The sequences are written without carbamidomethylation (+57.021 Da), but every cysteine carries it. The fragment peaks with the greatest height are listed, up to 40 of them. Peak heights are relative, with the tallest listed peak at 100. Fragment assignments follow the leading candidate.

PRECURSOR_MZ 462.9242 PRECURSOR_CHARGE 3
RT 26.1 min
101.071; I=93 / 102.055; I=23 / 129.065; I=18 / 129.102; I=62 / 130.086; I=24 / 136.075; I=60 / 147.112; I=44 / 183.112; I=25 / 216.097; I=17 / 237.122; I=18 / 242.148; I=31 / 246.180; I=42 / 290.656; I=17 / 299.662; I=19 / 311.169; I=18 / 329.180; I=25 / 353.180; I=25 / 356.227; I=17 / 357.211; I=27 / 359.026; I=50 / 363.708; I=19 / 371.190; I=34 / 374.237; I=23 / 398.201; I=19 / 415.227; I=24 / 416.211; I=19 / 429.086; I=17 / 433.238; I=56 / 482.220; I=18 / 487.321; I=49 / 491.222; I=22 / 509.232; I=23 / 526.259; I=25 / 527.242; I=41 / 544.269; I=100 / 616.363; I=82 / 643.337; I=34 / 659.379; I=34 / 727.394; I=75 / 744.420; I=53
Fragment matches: 544.269 [b5]; 101.071 [Imm-Q]; 616.363 [y5]; 727.394 [y6-NH3]; 129.102 [y1-H2O]; 744.420 [y6]; 487.321 [y4]; 147.112 [y1]; 246.180 [y2]; 527.242 [b5-NH3]; 371.190 [QEL internal]; 643.337 [b6]; 242.148 [LQ internal]; 357.211 [y3-NH3]; 183.112 [b2-NH3]; 353.180 [QEL-H2O internal]; 526.259 [b5-H2O]; 329.180 [b3]; 130.086 [y1-NH3]; 374.237 [y3]; 102.055 [Imm-E]; 363.708 [y6-H2O^2+]; 398.201 [b4-H2O]; 416.211 [b4]; 311.169 [b3-H2O]; 216.097 [SQ internal]; 356.227 [y3-H2O]
Peptide call: KAESQVQELQVK - almost certain, 99%
Formula: C59H103N17O21 | Monoisotopic mass: 1385.7514 Da | Error: -0.5 ppm | Share of listed intensity explained: 74% | Protein: Myosin-9 (MYH9, A0A671YDP7) | Position in protein: 1275-1286 | Organism: Sparus aurata | Order not shown by the fragments: K1-E3

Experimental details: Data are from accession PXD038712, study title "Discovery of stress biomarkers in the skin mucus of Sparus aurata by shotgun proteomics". The sample was prepared from Sparus aurata. Conditions of this sample: material: skin mucus; treatment: hypoxia. Peptides were produced with trypsin as the protease. Instrument used: Q Exactive.